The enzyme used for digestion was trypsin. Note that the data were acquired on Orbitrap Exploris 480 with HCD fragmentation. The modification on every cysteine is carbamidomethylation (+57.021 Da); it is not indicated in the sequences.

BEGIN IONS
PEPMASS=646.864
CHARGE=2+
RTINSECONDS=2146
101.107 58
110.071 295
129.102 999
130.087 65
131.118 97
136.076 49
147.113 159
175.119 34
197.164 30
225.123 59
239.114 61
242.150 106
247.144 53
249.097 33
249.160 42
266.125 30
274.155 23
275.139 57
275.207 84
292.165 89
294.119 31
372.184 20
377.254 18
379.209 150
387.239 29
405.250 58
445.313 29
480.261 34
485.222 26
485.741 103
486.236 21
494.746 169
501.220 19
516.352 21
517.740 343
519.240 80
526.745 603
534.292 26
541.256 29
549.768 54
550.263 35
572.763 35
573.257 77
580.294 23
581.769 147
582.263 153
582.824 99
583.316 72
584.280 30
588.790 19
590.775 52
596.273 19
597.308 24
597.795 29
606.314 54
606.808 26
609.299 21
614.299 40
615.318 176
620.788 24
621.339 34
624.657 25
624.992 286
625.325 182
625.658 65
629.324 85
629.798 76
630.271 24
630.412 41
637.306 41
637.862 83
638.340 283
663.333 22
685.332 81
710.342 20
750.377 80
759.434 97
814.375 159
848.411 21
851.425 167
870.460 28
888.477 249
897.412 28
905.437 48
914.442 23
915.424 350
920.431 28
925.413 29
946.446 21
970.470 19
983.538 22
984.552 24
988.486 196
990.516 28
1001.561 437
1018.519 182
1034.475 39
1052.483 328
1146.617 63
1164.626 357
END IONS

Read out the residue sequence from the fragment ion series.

With a charge of 2+, the precursor at m/z 646.864 amounts to 1291.713 Da as a neutral molecule.

y-ion ladder, read starting at the C-terminus, from H2O plus a proton (19.018):
y1 147.113: +128.095 = K
y2 275.207: +128.094 = K
y4 445.313: +170.106 = possibly A + V, or G + L/I
y5 516.352: +71.039 = A
y7 759.434: +243.082 = possibly D + Q, or E + N, or G + W
y8 888.477: +129.043 = E
y9 1001.561: +113.084 = L/I
y10 1164.626: +163.065 = Y
From the last y ion to the whole peptide (MH+): 128.09 = K

b series | from N-terminus | start H+ (1.007):
b2 292.165: +291.158 = possibly K + Y
b3 405.250: +113.085 = L/I
b4 534.292: +129.042 = E
b5 663.333: +129.041 = E
b7 848.411: +185.078 = possibly A + N, or G + Q
b8 905.437: +57.026 = G
b9 1018.519: +113.082 = L/I
b10 1146.617: +128.098 = K
Difference between MH+ less water and the last b ion: 128.09 = K

Between the cleavages of b 663.333 and y 516.352, by the precursor mass: 114.04 = N

Answer: the peptide is KYIEENAGLKK, with calculated mass 1291.714 Da. The steps do not tell L from I, so the letters chosen there are not shown by the ladders.

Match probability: 99%
Fragment ions: 101.11 [a1], 129.10 [y1-H2O], 130.09 [y1-NH3], 136.08 [Imm-Y], 147.11 [y1], 274.16 [b2-H2O], 275.14 [b2-NH3], 275.21 [y2], 292.17 [b2], 377.25 [a3], 387.24 [b3-H2O], 405.25 [b3], 445.31 [y4], 516.35 [y5], 534.29 [b4], 637.86 [parent-H2O²⁺], 663.33 [b5], 759.43 [y7], 848.41 [b7], 870.46 [y8-H2O], 888.48 [y8], 905.44 [b8], 1001.56 [y9], 1018.52 [b9], 1146.62 [b10], 1164.63 [y10]
Looks chimeric with: IQHTETVM[+15.9949]YR, 2+, precursor 647.32. Ions: 175.12 [y1], 242.15 [b2], 379.21 [b3], 609.30 [b5], 685.33 [y5], 710.34 [b6], 814.38 [y6], 915.42 [y7], 1052.48 [y8]